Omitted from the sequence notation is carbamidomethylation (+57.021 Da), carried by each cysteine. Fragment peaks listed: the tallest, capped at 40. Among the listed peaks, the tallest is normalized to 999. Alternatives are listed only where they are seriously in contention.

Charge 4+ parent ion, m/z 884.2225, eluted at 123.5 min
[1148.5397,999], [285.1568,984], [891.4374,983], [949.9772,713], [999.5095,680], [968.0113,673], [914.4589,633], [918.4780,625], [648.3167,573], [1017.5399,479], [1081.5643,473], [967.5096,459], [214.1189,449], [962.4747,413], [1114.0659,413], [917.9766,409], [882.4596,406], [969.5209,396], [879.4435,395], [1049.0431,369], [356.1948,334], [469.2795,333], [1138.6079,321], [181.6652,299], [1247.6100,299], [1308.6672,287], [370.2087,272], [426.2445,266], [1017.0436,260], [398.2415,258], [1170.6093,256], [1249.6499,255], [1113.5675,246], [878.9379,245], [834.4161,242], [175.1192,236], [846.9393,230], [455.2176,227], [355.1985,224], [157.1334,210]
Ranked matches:
#1 VNAIAPGSILTSALEVVAANDELRAPM[Oxidation]EQATPLR | probable
Elemental formula: C152H257N43O51S | Theoretical neutral mass: 3532.8559 Da | Explained intensity: 64% | Protein: Uncharacterized oxidoreductase Rv0927c (Rv0927c, P9WGQ5) | Protein positions: 184-217 | Protein's organism: Mycobacterium tuberculosis | Measured neutral mass: 3532.861 Da | Order not fixed by the main ion series: V1-N2, P6-L14, N20-L33
Matched peaks:
- 175.12: y1
- 214.12: b2
- 285.16: b3
- 355.20: int. PGSI
- 356.19: int. VAAN
- 370.21: int. NAIA
- 398.24: b4
- 469.28: b5
- 846.94: y15-CH4SO 2+
- 878.94: y15 2+
- 879.44: y15 2+ isotope
- 882.46: y16-CH4SO 2+
- 914.46: y16 2+
- 917.98: y17-CH4SO 2+
- 918.48: y17-CH4SO 2+ isotope
- 949.98: y17 2+
- 967.51: y18-CH4SO 2+
- 968.01: y18-CH4SO 2+ isotope
- 999.51: y18 2+
- 1017.04: y19-CH4SO 2+
- 1017.54: y19-CH4SO 2+ isotope
- 1049.04: y19 2+
- 1081.56: y20-CH4SO 2+
- 1113.57: y20 2+
- 1114.07: y20 2+ isotope

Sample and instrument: Species sampled: Mycobacterium tuberculosis H37Rv. Peptides were produced with trypsin as the protease. Note that the instrument was Orbitrap Eclipse.